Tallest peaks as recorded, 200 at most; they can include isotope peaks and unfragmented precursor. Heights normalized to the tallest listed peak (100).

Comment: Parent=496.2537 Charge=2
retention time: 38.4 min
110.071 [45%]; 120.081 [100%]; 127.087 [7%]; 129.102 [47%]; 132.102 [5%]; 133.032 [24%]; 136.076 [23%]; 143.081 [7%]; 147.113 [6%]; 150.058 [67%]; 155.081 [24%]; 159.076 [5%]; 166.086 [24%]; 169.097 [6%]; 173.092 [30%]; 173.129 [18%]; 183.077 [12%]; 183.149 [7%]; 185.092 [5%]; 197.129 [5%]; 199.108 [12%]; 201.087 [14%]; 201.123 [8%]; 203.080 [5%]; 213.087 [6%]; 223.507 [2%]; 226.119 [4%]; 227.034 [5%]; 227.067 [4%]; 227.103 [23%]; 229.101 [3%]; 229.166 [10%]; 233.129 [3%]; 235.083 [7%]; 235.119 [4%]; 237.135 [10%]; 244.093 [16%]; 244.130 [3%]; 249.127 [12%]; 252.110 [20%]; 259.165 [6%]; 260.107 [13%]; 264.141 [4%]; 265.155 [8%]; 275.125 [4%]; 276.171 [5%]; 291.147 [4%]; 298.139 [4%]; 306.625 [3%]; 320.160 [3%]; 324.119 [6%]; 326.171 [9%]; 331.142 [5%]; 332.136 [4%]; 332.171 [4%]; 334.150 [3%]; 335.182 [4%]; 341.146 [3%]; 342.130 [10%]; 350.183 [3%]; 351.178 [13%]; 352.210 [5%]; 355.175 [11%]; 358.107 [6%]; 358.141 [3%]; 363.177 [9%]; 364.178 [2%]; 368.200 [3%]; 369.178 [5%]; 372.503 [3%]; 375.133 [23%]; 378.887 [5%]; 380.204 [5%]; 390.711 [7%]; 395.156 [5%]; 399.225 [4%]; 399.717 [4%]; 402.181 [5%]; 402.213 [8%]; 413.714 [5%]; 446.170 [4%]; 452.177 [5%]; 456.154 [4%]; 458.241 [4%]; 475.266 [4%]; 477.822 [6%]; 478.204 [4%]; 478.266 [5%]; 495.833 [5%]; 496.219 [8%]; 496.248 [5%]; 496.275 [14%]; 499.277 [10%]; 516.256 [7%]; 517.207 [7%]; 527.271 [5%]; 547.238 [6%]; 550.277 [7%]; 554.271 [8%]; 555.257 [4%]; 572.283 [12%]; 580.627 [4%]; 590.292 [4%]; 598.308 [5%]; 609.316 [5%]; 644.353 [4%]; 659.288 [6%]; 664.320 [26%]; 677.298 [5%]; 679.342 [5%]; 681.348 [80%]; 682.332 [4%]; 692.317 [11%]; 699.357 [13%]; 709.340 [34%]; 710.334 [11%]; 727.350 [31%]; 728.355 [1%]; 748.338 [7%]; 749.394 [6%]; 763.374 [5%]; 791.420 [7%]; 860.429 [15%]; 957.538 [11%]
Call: EAFKNHVF
Probability correct: 99%
Other contenders: -
Modified residues: none
Formula: C47H66N12O12
Intensity explained: 31%
Bonds covered: 6 of 7
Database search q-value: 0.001
Source protein: Serine/threonine-protein kinase SMG1 (SMG1, Q96Q15)
Residues: 595-602
Species: Homo sapiens
Observed mass: 990.493 Da
Order not shown by the fragments: E1-A2
Labelled peaks:
110.07  immonium H
120.08  immonium F
166.09  y1
173.09  a2
183.08  b2-H2O
201.09  b2
265.16  y2
320.16  a3
351.18  internal-NHV
355.18  b6-H2O++
380.20  internal-KNH
402.21  y3
413.71  b7++
458.24  b4-H2O
516.26  y4
527.27  internal-FKNH
572.28  b5-H2O
590.29  b5
644.35  y5
699.36  a6
709.34  b6-H2O
727.35  b6
728.36  b6 isotope
791.42  y6

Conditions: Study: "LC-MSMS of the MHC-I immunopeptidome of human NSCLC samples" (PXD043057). The sample was prepared from Homo sapiens. The sample: material: lung tumor tissue; clinical group: non-small cell lung carcinoma; extract: MHC class I immunoprecipitation (W6/32), eluted peptides. No protease was added before measurement. Run on orbitrap.